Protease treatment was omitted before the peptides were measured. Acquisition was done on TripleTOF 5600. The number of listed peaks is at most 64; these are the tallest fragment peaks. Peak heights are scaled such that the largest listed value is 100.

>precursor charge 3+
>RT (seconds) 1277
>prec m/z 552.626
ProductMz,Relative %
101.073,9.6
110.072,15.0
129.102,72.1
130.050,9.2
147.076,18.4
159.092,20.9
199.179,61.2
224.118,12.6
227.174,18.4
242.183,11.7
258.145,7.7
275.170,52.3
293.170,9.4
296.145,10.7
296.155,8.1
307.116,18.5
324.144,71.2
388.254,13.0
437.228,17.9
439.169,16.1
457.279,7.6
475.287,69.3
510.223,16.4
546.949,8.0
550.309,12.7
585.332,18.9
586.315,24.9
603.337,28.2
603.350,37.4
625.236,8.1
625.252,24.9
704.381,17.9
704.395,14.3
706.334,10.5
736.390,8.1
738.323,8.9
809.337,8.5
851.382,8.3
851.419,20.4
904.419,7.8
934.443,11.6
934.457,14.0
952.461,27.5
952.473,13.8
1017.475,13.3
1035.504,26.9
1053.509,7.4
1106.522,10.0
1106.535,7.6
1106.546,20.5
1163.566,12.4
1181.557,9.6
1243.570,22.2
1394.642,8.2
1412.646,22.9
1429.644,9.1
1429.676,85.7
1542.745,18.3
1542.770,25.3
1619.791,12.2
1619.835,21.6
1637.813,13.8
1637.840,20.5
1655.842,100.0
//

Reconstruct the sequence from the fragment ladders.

The precursor's neutral mass is 1654.856 Da, given m/z 552.626 and charge 3+.

For the y series, read from the C-terminus and start from water plus a proton (19.018):
y1 147.076: +128.058 = Q
y2 275.170: +128.094 = K
y3 388.254: +113.084 = L/I
y4 475.287: +87.033 = S
y5 603.350: +128.063 = Q
y6 704.395: +101.045 = T
y? 1106.546: +402.151 = residues left unassigned
y? 1429.676: +323.130 = a mass that would fit H + W
y? 1542.770: +113.094 = L/I
From the last y ion up to MH+: 113.09 = L/I

b ions: N-terminus first, starting mass one proton (1.007):
b2 227.174: +226.167 = maybe L/I + L/I
b4 550.309: +323.135 = a mass that would fit H + W
b5 736.390: +186.081 = W
b6 851.419: +115.029 = D
b7 952.473: +101.054 = T
b8 1053.509: +101.036 = T
b9 1181.557: +128.048 = Q

Partial sequence: LL[323.135]WDTTQSLKQ. Leu and Ile weigh the same, so both are written L.

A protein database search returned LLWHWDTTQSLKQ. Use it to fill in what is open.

323.135 Da is WH, whose residues add up to 323.138.
Total: 1654.847 Da calculated, 1654.856 Da from the precursor.

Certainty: 99%
Ions assigned:
1655.842 prec
1429.676 y11
324.144 int WH
475.287 y4
199.179 a2
275.170 y2
603.350 y5
1035.504 b8-H2O
1542.770 y12
586.315 y5-NH3
625.252 int WHWD
1412.646 y11-NH3
159.092 imm W
1106.546 y9
851.419 b6
585.332 y5-H2O
147.076 y1
227.174 b2
437.228 int LWH
510.223 int WHW
439.169 int HWD
110.072 imm H
704.395 y6
934.457 b7-H2O
952.473 b7
388.254 y3
550.309 b4
1163.566 b9-H2O
706.334 y11-H2O++
1181.557 b9
293.170 y5-H2O++
130.050 y1-NH3
736.390 b5
546.949 prec-NH3+++
258.145 y2-NH3
457.279 y4-H2O
1053.509 b8